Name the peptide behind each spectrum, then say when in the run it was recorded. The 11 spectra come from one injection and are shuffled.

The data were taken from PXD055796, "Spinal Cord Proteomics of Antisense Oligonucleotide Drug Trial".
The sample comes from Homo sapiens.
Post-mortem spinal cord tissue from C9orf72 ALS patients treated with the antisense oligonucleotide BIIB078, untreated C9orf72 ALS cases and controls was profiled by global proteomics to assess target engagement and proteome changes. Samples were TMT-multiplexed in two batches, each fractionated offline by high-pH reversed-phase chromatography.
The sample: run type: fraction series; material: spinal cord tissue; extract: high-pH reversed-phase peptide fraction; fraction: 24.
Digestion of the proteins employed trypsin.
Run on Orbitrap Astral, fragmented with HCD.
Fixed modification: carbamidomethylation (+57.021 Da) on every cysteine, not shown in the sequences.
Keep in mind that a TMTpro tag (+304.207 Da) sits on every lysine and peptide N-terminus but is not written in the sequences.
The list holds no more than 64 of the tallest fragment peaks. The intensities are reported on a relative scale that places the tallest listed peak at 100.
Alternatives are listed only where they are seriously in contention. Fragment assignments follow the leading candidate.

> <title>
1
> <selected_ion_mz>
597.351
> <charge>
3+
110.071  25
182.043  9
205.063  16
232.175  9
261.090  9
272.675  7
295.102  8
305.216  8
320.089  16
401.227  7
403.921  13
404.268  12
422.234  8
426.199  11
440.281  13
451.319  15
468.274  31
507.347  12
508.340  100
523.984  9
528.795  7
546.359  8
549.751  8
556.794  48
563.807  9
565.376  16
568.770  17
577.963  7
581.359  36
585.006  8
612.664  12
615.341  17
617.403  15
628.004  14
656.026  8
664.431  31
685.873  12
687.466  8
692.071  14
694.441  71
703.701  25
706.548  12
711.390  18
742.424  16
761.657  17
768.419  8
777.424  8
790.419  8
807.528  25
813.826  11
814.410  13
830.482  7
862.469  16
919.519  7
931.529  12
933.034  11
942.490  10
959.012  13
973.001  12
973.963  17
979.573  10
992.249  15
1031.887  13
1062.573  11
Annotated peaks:
| m/z | ion |
|---|---|
| 451.32 | y1 |
| 508.34 | y2 |
| 664.43 | y4 |
| 468.27 | b1 |
| 581.36 | b2 |
| 694.44 | b3 |
| 807.53 | b4 |
| 979.57 | b6 |
| 919.52 | y7-CH4SO |
| 440.28 | a1 |
| 320.09 | int(GDM(ox)) |
Best match: YIIIGDM(ox)GVGK
Conf.: 99%
RT (min): 9.1

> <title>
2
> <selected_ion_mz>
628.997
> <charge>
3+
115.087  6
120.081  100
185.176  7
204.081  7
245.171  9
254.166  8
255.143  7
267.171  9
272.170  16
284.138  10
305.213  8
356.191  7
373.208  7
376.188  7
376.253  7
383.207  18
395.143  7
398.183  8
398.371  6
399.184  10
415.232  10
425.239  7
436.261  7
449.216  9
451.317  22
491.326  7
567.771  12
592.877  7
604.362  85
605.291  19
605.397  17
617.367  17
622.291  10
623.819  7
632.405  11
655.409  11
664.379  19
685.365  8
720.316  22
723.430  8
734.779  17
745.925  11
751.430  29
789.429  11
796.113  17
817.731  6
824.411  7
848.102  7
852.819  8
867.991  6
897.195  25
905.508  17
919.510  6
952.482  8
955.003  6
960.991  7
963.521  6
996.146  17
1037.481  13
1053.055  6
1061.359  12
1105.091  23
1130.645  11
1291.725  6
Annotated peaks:
| m/z | ion |
|---|---|
| 272.17 | y2 |
| 605.29 | y5 |
| 720.32 | y6 |
| 1037.48 | y9 |
| 567.77 | y10++ |
| 376.25 | b1 |
| 604.36 | b3 |
| 751.43 | b4 |
| 905.51 | b6 |
| 255.14 | y2-NH3 |
| 376.19 | int(LDF) |
| 415.23 | int(PGFL) |
| 449.22 | int(FPGF) |
| 120.08 | Imm-F |
| 305.21 | tag ion |
Best match: ALDFPGFLDMMAPR
Conf.: 90%
RT (min): 15.6

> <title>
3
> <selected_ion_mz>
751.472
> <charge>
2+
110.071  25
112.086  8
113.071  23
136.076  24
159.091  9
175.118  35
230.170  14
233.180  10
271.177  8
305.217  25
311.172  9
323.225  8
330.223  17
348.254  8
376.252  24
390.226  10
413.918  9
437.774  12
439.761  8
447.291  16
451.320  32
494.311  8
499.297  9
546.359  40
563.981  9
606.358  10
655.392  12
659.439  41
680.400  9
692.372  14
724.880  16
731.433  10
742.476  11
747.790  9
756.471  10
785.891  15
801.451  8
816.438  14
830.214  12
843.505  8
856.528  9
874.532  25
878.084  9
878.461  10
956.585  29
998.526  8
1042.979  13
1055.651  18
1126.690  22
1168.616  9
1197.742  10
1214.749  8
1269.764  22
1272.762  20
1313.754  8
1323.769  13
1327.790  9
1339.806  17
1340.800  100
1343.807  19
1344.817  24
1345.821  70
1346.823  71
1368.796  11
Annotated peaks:
| m/z | ion |
|---|---|
| 175.12 | y1 |
| 756.47 | y6 |
| 843.51 | y7 |
| 956.59 | y8 |
| 1055.65 | y9 |
| 1126.69 | y10 |
| 376.25 | b1 |
| 447.29 | b2 |
| 546.36 | b3 |
| 659.44 | b4 |
| 874.53 | b6 |
| 1214.75 | b9 |
| 271.18 | y2-NH3 |
| 856.53 | b6-H2O |
| 348.25 | a1 |
| 742.48 | precursor-H2O++ |
| 112.09 | Imm-R-NH3 |
Best match: AAVISQLQVLR
Conf.: 99%
RT (min): 10.0

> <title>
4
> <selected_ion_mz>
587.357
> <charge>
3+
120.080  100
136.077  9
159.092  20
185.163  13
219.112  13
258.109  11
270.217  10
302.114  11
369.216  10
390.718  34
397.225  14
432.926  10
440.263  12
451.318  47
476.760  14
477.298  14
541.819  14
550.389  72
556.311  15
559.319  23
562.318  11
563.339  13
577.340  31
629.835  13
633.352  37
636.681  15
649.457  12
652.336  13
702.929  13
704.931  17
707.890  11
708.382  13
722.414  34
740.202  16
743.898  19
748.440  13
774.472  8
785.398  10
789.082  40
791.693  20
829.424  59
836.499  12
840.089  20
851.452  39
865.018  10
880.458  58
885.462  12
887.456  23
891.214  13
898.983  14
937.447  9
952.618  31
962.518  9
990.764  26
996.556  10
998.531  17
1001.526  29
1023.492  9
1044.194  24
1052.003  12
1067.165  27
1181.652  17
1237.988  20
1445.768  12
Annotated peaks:
| m/z | ion |
|---|---|
| 451.32 | y1 |
| 550.39 | y2 |
| 649.46 | y3 |
| 562.32 | b3 |
| 633.35 | b4 |
| 851.45 | b6 |
| 998.53 | b7 |
| 120.08 | Imm-F |
Best match: GEAAFAFIVVK
Conf.: 99%
RT (min): 13.1

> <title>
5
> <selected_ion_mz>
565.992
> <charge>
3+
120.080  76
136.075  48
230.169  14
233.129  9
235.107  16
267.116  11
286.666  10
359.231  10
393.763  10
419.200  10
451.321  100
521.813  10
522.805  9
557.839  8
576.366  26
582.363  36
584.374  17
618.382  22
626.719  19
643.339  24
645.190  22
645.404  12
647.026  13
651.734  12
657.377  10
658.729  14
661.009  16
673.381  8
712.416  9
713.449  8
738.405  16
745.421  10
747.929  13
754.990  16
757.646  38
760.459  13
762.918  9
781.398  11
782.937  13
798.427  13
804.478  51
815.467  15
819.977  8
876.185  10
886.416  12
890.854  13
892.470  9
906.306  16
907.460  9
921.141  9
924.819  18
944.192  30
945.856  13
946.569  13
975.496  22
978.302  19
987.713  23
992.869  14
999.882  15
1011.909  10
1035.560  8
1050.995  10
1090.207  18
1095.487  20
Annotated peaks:
| m/z | ion |
|---|---|
| 451.32 | y1 |
| 582.36 | y2 |
| 745.42 | y3 |
| 576.37 | b3 |
| 804.48 | b5 |
| 120.08 | Imm-F |
| 136.08 | Imm-Y |
Best match: SALLDFYMK
Conf.: 98%
RT (min): 12.7

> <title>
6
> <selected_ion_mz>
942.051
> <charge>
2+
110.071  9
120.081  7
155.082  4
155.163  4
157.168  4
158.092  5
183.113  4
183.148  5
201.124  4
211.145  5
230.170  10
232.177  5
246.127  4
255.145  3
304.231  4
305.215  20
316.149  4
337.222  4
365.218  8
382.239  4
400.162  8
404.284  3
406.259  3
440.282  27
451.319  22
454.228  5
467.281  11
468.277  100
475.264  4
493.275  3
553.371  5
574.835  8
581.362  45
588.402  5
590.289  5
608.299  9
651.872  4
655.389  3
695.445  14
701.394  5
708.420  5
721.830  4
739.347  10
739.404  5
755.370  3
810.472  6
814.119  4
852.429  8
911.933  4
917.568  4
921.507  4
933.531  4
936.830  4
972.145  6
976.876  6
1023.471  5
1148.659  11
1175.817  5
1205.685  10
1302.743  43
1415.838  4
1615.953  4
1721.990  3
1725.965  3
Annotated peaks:
| m/z | ion |
|---|---|
| 451.32 | y1 |
| 695.45 | y3 |
| 810.47 | y4 |
| 1148.66 | y7 |
| 574.84 | y7++ |
| 1205.69 | y8 |
| 1302.74 | y9 |
| 651.87 | y9++ |
| 1415.84 | y10 |
| 708.42 | y10++ |
| 468.28 | b1 |
| 581.36 | b2 |
| 921.51 | y5-NH3 |
| 440.28 | a1 |
| 553.37 | a2 |
| 933.53 | precursor-NH3++ |
| 155.08 | int(PG) |
| 183.15 | int(LP-CO) |
| 211.15 | int(LP) |
| 365.22 | int(LPGP) |
| 454.23 | int(PLQD) |
| 493.28 | int(PGPLQ) |
| 608.30 | int(PGPLQD) |
| 305.22 | tag ion |
Best match: YLPGPLQDMLK
Conf.: 99%
RT (min): 13.6

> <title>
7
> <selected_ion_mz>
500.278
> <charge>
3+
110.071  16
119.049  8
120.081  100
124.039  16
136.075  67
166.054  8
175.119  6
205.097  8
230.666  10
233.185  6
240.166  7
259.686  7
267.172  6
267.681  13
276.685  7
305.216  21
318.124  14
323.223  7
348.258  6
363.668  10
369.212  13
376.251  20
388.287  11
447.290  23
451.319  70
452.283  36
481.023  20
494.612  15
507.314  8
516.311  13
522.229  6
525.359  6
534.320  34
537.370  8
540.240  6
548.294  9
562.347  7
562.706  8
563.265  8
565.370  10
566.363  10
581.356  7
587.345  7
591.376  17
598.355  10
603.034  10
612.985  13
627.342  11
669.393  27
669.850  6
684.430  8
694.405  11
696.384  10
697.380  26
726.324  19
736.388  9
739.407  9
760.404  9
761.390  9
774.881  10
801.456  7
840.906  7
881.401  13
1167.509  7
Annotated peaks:
| m/z | ion |
|---|---|
| 451.32 | y1 |
| 598.36 | y2 |
| 376.25 | b1 |
| 447.29 | b2 |
| 534.32 | b3 |
| 697.38 | b4 |
| 591.38 | y3-CH4SO |
| 516.31 | b3-H2O |
| 348.26 | a1 |
| 669.39 | a4 |
| 205.10 | int(FG) |
| 120.08 | Imm-F |
| 136.08 | Imm-Y |
| 305.22 | tag ion |
Best match: AASYFGM(ox)K
Conf.: 99%
RT (min): 4.7

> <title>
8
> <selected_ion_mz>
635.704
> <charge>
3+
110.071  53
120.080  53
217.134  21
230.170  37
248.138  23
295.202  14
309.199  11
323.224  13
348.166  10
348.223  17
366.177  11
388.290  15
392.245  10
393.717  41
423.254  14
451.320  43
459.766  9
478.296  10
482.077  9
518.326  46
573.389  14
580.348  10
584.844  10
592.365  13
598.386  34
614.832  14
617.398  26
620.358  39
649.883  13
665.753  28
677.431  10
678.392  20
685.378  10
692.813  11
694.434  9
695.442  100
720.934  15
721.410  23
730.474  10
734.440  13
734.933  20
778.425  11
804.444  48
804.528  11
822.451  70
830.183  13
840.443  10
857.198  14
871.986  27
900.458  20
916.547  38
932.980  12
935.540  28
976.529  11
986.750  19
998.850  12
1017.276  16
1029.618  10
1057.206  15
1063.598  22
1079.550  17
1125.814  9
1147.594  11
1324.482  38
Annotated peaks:
| m/z | ion |
|---|---|
| 451.32 | y1 |
| 598.39 | y2 |
| 695.44 | y3 |
| 348.22 | y3++ |
| 392.25 | b1 |
| 620.36 | b3 |
| 721.41 | b4 |
| 822.45 | b5 |
| 935.54 | b6 |
| 1063.60 | b7 |
| 677.43 | y3-H2O |
| 804.44 | b5-H2O |
| 592.37 | a3 |
| 120.08 | Imm-F |
Best match: SLDTTLQFPFK
Conf.: 99%
RT (min): 13.1

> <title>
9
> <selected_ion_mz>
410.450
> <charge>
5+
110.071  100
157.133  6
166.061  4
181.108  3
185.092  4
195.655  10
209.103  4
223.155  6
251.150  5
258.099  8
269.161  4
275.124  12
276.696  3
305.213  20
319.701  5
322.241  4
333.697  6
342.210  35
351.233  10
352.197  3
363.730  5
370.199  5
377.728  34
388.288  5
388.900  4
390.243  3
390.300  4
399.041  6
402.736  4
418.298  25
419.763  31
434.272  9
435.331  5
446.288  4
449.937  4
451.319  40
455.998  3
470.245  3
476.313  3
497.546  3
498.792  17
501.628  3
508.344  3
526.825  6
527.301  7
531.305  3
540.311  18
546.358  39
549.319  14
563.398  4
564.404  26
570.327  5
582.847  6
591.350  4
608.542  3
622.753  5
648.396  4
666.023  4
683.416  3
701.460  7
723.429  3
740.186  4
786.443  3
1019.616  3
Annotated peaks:
| m/z | ion |
|---|---|
| 451.32 | y1 |
| 564.40 | y2 |
| 701.46 | y3 |
| 351.23 | y3++ |
| 419.76 | y4++ |
| 476.31 | y5++ |
| 526.83 | y6++ |
| 591.35 | y7++ |
| 501.63 | y10+++ |
| 418.30 | b1 |
| 546.36 | b2 |
| 683.42 | b3 |
| 342.21 | b3++ |
| 377.73 | b4++ |
| 434.27 | b5++ |
| 498.79 | b6++ |
| 549.32 | b7++ |
| 582.85 | y7-NH3++ |
| 333.70 | b3-NH3++ |
| 540.31 | b7-H2O++ |
| 390.30 | a1 |
| 181.11 | int(HA-CO) |
| 209.10 | int(HA) |
| 223.16 | int(IH-CO) |
| 251.15 | int(IH) |
| 275.12 | int(HH) |
| 352.20 | int(TIH) |
| 110.07 | Imm-H |
| 305.21 | tag ion |
Best match: IQHALETIHHLK
Conf.: 99%
RT (min): 5.9

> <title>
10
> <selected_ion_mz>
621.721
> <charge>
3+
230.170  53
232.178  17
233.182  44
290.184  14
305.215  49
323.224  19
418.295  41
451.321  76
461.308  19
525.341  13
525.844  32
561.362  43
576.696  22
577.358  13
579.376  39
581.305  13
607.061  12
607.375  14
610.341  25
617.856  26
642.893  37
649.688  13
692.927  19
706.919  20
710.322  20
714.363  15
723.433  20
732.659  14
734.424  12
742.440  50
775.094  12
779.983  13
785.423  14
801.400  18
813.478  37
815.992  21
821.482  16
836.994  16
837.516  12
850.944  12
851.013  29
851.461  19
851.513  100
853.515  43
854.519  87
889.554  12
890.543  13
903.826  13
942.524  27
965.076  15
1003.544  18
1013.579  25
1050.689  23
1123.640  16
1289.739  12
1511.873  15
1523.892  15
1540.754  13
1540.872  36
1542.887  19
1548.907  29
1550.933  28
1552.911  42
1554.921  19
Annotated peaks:
| m/z | ion |
|---|---|
| 451.32 | y1 |
| 579.38 | y2 |
| 742.44 | y3 |
| 813.48 | y4 |
| 942.52 | y5 |
| 723.43 | y7++ |
| 418.30 | b1 |
| 1050.69 | b4 |
| 525.84 | b4++ |
| 561.36 | b5++ |
| 642.89 | b6++ |
| 706.92 | b7++ |
| 305.22 | tag ion |
Best match: LKAEAYQK
Conf.: 99%
RT (min): 3.5

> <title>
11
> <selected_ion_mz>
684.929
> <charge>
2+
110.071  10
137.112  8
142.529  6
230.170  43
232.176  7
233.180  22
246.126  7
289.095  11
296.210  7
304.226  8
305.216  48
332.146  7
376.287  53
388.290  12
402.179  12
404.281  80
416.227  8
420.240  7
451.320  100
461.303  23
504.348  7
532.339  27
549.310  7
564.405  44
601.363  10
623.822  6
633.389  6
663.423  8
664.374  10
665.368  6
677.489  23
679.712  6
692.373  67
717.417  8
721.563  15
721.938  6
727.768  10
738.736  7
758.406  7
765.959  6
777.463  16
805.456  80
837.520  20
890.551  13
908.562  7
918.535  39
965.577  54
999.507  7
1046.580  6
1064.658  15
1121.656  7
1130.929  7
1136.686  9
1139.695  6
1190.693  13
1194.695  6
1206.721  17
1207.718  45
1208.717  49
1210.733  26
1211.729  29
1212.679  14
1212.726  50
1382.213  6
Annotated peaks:
| m/z | ion |
|---|---|
| 451.32 | y1 |
| 564.41 | y2 |
| 677.49 | y3 |
| 837.52 | y4 |
| 908.56 | y5 |
| 965.58 | y6 |
| 404.28 | b1 |
| 461.30 | b2 |
| 532.34 | b3 |
| 692.37 | b4 |
| 805.46 | b5 |
| 918.54 | b6 |
| 376.29 | a1 |
| 504.35 | a3 |
| 664.37 | a4 |
| 777.46 | a5 |
| 289.10 | int(GAC) |
| 402.18 | int(GACI) |
| 305.22 | tag ion |
Best match: VGACILK
Conf.: 99%
RT (min): 6.4